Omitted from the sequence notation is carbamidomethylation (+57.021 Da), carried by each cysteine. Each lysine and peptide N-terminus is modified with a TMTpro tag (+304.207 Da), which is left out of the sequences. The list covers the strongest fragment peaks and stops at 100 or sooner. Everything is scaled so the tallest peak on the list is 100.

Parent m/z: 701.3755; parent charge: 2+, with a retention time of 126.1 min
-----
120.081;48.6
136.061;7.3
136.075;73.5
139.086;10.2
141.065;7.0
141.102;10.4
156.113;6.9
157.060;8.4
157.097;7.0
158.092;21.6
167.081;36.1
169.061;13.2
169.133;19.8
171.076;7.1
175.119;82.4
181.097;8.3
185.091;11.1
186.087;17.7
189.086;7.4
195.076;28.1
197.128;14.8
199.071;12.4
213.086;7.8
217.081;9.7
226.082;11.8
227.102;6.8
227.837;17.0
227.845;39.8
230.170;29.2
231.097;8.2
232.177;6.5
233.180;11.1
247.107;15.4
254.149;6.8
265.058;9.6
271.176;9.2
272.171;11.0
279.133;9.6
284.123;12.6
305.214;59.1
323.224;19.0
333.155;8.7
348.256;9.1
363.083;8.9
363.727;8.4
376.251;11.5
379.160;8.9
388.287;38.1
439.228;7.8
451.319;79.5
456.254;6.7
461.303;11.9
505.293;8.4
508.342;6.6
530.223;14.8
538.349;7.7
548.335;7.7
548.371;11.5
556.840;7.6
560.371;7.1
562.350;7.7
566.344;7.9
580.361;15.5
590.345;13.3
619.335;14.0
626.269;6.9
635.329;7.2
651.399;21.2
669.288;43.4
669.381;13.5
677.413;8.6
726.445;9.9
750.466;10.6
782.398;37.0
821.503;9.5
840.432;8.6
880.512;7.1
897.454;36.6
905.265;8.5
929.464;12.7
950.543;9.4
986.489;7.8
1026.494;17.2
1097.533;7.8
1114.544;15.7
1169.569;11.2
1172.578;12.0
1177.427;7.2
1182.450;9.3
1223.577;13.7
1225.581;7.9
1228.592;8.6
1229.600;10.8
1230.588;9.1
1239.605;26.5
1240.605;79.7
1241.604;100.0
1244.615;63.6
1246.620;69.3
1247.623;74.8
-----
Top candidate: AEGGYFGQIR 99%
Molecular formula: C57[13C]7H97N15[15N]2O18; Error: -0.6 ppm; Intensity explained: 26%; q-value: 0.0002; Measured neutral mass: 1400.736 Da
Ions assigned: 120.08 immonium F; 136.08 immonium Y; 158.09 y1-NH3; 175.12 y1; 271.18 y2-NH3; 305.21 cleaved tag; 333.16 int(FGQ); 348.26 a1; 376.25 b1; 456.25 y4-NH3; 505.29 b2; 619.34 b4; 782.40 b5; 840.43 y7; 897.45 y8; 929.46 b6; 986.49 b7; 1026.49 y9; 1114.54 b8

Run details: The sample was taken from Homo sapiens. Experimental condition: method: TMTpro 18-plex, Orbitrap HCD MS2. enzyme=trypsin. Fragmentation type: HCD.